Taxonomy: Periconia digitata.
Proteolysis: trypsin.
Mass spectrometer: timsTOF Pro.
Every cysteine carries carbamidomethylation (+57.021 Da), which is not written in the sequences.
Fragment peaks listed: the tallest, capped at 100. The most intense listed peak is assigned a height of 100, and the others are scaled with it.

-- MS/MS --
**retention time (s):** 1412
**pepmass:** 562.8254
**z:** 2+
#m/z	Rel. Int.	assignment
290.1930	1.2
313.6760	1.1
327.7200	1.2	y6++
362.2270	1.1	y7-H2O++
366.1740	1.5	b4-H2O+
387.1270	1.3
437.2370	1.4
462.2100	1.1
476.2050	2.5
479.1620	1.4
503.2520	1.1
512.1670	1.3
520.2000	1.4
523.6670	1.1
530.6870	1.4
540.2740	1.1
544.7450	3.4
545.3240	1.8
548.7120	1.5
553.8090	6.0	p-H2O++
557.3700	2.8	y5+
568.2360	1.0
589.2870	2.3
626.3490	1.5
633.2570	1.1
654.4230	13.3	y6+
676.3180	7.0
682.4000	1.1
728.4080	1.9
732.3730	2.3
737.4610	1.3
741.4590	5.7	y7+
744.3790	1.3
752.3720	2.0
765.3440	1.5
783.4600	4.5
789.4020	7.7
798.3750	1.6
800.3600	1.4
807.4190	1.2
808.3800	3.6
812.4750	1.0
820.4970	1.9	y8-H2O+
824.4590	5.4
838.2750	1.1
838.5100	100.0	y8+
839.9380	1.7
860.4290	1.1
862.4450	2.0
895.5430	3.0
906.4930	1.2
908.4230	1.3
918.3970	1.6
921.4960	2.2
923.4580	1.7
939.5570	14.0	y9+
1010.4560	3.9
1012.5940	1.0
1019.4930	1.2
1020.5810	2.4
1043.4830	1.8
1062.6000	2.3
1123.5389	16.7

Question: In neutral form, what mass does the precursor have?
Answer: Take the m/z, subtract 1.00728, multiply what remains by 2, and you get 1123.636 Da.

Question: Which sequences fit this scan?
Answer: NATPSPLVLGR
Probability: 99%
Lower-ranked matches: none
Further peaks fit a co-eluting peptide: DGYISIDGER [z=2] - y4+ 476.2050, y5+ 589.2870, y6+ 676.3180, y7+ 789.4020